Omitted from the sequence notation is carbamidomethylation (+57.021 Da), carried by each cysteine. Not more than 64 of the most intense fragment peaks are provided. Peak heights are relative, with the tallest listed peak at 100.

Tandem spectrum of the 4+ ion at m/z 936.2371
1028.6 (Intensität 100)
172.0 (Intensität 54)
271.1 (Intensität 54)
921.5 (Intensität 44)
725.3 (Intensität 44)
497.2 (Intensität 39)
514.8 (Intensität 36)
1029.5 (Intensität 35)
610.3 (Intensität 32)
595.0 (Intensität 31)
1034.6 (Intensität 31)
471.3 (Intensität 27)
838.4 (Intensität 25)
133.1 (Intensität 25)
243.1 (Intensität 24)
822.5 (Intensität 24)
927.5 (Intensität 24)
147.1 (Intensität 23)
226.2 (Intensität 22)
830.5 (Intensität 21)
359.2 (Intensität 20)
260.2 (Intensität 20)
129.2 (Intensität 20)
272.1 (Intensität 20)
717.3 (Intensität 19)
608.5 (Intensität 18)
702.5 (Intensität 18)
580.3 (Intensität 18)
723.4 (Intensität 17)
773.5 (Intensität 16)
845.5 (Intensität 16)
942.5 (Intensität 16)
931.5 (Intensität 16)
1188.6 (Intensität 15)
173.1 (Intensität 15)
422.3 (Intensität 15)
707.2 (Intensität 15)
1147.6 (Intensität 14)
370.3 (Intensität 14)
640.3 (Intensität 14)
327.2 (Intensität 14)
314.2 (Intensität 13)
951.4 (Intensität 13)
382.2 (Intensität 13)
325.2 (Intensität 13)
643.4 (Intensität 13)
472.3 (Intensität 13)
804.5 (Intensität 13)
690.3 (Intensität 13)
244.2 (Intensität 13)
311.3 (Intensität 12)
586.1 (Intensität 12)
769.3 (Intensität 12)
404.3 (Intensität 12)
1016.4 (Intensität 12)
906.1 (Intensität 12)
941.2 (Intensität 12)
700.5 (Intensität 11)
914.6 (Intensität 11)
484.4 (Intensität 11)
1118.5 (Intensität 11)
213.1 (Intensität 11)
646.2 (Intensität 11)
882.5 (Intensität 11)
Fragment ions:
- 147.1: y(1)
- 260.2: y(2)
- 359.2: y(3)
- 472.3: y(4)
- 702.5: y(6)
- 830.5: y(7)
- 931.5: y(8)
- 1028.6: y(9)
- 514.8: y(9)^2
- 1188.6: y(10)
- 595.0: y(10)^2
- 172.0: b(2)
- 271.1: b(3)
- 370.3: b(4)
- 580.3: b(6)-17
- 243.1: a(3) or y(2)-17
- 1029.5: y(9) iso1
Proposed peptide: GNVVNLSLGFSHPVDHQLPAGITAECPTQTEIVLK (high)
Modifications: only the fixed ones
Molecular formula: C165H265N45O52S
Share of listed intensity explained: 38%
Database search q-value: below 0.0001
Precursor neutral mass: 3740.919 Da
Order not shown by the fragments: G1-N2, N5-E25, T30-E31

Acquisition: Sampled organism(s): Salmonella phage SPN3US. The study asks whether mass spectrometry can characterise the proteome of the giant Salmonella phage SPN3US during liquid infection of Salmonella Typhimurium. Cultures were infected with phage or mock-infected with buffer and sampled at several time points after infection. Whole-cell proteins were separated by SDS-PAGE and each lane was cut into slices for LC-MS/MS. Sample details: material: cells; medium: M9CA medium with glucose. Protease for the digest: trypsin. Source instrument: Orbitrap Fusion Lumos. Low-resolution MS/MS; allow 0.5 m/z on fragment masses.